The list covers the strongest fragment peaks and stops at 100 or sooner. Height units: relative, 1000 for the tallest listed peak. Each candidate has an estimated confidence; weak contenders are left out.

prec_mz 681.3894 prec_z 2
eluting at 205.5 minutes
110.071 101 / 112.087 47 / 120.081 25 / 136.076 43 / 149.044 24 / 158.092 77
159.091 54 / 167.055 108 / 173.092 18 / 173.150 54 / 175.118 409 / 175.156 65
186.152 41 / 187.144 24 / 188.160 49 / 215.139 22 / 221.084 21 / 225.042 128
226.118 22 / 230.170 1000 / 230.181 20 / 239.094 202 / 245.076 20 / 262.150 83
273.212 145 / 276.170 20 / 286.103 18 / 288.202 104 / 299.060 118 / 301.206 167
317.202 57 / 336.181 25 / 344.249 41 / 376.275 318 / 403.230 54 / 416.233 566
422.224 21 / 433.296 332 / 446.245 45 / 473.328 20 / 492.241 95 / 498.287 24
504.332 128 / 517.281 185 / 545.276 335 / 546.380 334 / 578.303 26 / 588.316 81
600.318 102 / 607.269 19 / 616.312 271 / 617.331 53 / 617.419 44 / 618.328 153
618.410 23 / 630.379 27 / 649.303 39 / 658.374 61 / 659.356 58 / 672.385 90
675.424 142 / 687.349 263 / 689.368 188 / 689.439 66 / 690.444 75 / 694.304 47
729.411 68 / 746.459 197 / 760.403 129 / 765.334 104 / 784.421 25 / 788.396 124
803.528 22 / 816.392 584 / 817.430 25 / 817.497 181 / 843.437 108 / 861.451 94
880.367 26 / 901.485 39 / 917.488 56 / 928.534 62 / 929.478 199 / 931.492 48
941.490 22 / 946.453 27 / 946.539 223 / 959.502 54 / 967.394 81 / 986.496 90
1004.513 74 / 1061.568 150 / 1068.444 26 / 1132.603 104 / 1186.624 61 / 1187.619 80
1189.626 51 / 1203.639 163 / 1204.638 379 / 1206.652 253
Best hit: [TMT6plex]-ADEAAELGK[TMT6plex] (99%)
Chemical formula: C53[13C]8H102N12[15N]2O20; Calculated monoisotopic mass: 1360.7604 Da; Backbone bonds with an ion: 8 of 8; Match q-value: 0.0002; From protein: Uncharacterized protein (CHLRE_16g656200v5, A0A2K3CT72); Protein's organism: Chlamydomonas reinhardtii; Precursor neutral mass: 1360.764 Da; Order taken from the database: none
Ion assignments: y1 (376.275) | y2 (433.296) | y3 (546.380) | y4 (675.424) | y5 (746.459) | y6 (817.497) | y7 (946.539) | y8 (1061.568) | b1 (301.206) | b2 (416.233) | b3 (545.276) | b4 (616.312) | b5 (687.349) | b6 (816.392) | b7 (929.478) | b8 (986.496) | y7-H2O (928.534) | a1 (273.212) | a3 (517.281) | a4 (588.316) | a5 (659.356) | a6 (788.396) | a7 (901.485) | prec-H2O^2 (672.385) | DE internal (245.076) | intact tag (230.170)
Likely co-fragmented peptide: [TMT6plex]-SEATAATLTSDASDTESR, charge 3, m/z 681.33; its peaks: y1 (175.118) | y2 (262.150) | b2 (446.245) | y4 (492.241) | y5 (607.269) | b4 (618.328) | b5 (689.368) | b6 (760.403) | y7 (765.334) | b7 (861.451) | y8 (880.367) | y9 (967.394) | y10 (1068.444)

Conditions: Sample species: Chlamydomonas reinhardtii. The sample: method: TMT 6-plex, Q Exactive Plus. Proteolysis: trypsin. The data were collected using HCD fragmentation.